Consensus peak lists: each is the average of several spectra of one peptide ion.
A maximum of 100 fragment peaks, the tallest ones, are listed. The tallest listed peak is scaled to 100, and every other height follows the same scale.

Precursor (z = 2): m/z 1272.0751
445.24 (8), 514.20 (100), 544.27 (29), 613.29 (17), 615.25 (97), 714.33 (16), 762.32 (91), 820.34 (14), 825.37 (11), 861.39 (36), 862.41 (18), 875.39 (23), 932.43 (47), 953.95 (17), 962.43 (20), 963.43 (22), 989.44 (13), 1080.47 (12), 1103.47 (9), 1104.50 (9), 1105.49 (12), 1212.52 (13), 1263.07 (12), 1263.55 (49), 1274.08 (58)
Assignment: IMDIASTEAGNIDSYSIFTPTC(cam)H
Certainty: very high
Elemental formula: C109H167N27O39S2; Calculated mass: 2542.1356 Da; Share of listed intensity explained: 80%
Assigned peaks: [(514.20, "y4"), (615.25, "y5"), (762.32, "y6"), (1263.55, "precursor-NH3^2+"), (932.43, "b9"), (861.39, "b8"), (544.27, "b5"), (875.39, "y7"), (963.43, "y8 isotope"), (962.43, "y8"), (862.41, "b8 isotope"), (613.29, "b6-H2O"), (714.33, "b7-H2O"), (989.44, "b10"), (1212.52, "y10"), (1103.47, "b11")]

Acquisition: The sample under study is from Zea mays. Ions fragmented via CID.